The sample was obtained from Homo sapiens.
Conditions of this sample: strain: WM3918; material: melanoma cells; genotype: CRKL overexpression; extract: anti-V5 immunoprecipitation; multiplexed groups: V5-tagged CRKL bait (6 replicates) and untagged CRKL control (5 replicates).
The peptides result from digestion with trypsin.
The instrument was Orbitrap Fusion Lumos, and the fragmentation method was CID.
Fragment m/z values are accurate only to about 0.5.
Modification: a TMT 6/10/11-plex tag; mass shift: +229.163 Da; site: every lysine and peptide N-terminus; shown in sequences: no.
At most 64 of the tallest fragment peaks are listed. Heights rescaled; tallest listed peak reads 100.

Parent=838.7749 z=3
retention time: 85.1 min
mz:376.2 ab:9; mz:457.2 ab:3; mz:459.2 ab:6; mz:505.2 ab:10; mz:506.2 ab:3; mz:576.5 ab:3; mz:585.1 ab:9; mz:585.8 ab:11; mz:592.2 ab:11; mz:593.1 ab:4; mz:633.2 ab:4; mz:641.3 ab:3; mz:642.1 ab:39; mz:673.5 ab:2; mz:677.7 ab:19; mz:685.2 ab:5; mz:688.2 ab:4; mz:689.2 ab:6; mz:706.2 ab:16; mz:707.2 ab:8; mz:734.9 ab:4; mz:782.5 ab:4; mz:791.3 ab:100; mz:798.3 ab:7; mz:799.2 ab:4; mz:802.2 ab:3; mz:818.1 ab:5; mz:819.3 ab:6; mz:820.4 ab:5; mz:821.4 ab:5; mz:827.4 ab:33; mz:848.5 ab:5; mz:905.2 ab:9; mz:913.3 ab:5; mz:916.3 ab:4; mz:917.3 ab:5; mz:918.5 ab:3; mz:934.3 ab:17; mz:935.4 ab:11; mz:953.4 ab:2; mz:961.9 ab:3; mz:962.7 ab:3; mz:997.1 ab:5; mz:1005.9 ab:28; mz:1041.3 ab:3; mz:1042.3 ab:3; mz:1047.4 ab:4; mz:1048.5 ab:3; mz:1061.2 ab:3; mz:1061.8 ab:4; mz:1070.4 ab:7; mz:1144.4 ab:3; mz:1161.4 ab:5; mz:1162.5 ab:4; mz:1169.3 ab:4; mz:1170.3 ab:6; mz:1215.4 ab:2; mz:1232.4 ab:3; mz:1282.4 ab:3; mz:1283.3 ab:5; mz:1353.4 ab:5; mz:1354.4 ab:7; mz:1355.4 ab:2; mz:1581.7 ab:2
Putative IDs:
1) NDPELDQQLANLDLNSEK (prob. 99%)
Calculated mass: 2513.3015 Da; Error: +0.5 ppm; Matched intensity: 70%; Bond coverage: 15 of 17; Measured neutral mass: 2513.303 Da; Order taken from the database: N1-D2, P3-E4
Peaks accounted for: 376.2 = y1, 459.2 = b2, 505.2 = y2, 506.2 = y2 M+1, 585.1 = b8^2+, 592.2 = y3, 593.1 = y3 M+1, 642.1 = b9^2+, 673.5 = y10^2+, 677.7 = b10^2+, 685.2 = b4, 688.2 = y4-H2O, 689.2 = y4-NH3, 706.2 = y4, 707.2 = y4 M+1, 791.3 = b12^2+, 798.3 = b5, 799.2 = b5 M+1, 819.3 = y5, 905.2 = b14^2+, 913.3 = b6, 916.3 = y6-H2O, 917.3 = y6-NH3, 934.3 = y6, 935.4 = y6 M+1, 961.9 = b15^2+, 1005.9 = b16^2+, 1041.3 = b7, 1047.4 = y7, 1048.5 = y7 M+1, 1169.3 = b8, 1232.4 = y9, 1353.4 = b10